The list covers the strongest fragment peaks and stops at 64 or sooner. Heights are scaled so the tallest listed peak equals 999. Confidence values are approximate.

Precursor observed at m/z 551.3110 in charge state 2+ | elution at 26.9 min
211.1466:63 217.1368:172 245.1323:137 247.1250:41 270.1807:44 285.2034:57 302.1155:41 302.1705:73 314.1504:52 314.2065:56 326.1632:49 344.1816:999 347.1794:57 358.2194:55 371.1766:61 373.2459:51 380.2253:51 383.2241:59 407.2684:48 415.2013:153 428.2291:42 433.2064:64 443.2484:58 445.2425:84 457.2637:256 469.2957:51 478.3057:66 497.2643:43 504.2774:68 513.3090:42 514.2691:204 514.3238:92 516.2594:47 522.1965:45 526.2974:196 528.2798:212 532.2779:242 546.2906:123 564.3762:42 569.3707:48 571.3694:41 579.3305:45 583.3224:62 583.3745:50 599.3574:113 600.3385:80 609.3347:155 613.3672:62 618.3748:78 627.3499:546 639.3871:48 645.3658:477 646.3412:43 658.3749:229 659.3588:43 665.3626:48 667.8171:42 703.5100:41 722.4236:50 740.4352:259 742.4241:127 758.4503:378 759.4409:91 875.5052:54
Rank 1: MLVTSILPLD, almost certain, 99%
PTMs: none
Chemical formula: C50H88N10O15S
Mass error: -7.0 ppm
Observed mass: 1100.607 Da
Residues the ladder does not order: M1-L2, V3-T4, L9-D10
Assigned peaks:
211.1466 63 ?
217.1368 172 a2
245.1323 137 b2
247.1250 41 y2
270.1807 44 ?
285.2034 57 ?
302.1155 41 ?
302.1705 73 int TSI
314.1504 52 ?
314.2065 56 int LVT
326.1632 49 ?
344.1816 999 y3
347.1794 57 ?
358.2194 55 ?
371.1766 61 ?
373.2459 51 ?
380.2253 51 ?
383.2241 59 ?
407.2684 48 ?
415.2013 153 ?
428.2291 42 ?
433.2064 64 ?
443.2484 58 ?
445.2425 84 b4
457.2637 256 y4
469.2957 51 ?
478.3057 66 ?
497.2643 43 ?
504.2774 68 ?
513.3090 42 ?
514.2691 204 b5-H2O
514.3238 92 ?
516.2594 47 ?
522.1965 45 ?
526.2974 196 ?
528.2798 212 ?
532.2779 242 b5
546.2906 123 ?
564.3762 42 ?
569.3707 48 ?
571.3694 41 ?
579.3305 45 ?
583.3224 62 ?
583.3745 50 ?
599.3574 113 ?
600.3385 80 ?
609.3347 155 ?
613.3672 62 ?
618.3748 78 ?
627.3499 546 b6-H2O
639.3871 48 ?
645.3658 477 b6
646.3412 43 ?
658.3749 229 ?
659.3588 43 ?
665.3626 48 ?
667.8171 42 ?
703.5100 41 ?
722.4236 50 ?
740.4352 259 b7-H2O
742.4241 127 ?
758.4503 378 b7
759.4409 91 ?
875.5052 54 ?

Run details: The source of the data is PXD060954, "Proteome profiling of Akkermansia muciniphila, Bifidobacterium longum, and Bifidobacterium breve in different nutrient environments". Origin (species): Akkermansia muciniphila ATCC BAA-835. The sample: strain: ATCC BAA-835; treatment: monoculture; medium: BHI base medium; material: cell pellet; time: 24 h. enzyme=trypsin. Spectra from timsTOF Pro.